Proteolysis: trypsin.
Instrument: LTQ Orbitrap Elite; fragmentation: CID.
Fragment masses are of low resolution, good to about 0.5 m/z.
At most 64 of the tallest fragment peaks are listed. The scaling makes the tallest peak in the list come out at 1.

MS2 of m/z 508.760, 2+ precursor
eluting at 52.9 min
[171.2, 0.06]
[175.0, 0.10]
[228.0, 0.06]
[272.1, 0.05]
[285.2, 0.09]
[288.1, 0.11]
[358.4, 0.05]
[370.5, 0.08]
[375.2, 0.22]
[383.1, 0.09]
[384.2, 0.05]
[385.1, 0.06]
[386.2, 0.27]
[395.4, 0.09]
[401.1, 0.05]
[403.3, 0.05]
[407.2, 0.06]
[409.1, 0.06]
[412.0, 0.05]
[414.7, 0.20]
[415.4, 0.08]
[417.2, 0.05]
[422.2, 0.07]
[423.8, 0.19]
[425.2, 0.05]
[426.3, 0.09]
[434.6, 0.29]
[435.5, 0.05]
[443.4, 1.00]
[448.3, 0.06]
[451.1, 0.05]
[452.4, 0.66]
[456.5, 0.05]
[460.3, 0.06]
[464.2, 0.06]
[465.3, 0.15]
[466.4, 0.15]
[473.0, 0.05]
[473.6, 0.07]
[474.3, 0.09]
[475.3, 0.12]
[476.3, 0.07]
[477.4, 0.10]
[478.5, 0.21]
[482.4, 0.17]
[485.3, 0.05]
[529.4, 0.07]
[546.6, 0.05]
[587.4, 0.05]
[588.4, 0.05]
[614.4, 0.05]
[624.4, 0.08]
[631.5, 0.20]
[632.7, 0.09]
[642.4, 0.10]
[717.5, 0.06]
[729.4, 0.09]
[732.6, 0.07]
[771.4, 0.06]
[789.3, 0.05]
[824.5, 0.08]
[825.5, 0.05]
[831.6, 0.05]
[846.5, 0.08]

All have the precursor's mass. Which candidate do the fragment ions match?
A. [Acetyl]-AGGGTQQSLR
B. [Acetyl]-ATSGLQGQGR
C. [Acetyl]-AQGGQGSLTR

Answer: A ([Acetyl]-AGGGTQQSLR).

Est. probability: 99%
Fragment annotation:
y9-H2O++: 443.4
y9++: 452.4
b5: 386.2
y3: 375.2
y5: 631.5
y8++: 423.8
y2: 288.1
y1: 175.0
b7: 642.4
b4: 285.2
b8: 729.4
y7++: 395.4
y5 isotope: 632.7
b9-H2O: 824.5
b7-H2O: 624.4
y8: 846.5
y6: 732.6
b3: 228.0
b2: 171.2
y7-H2O: 771.4
y4-H2O: 485.3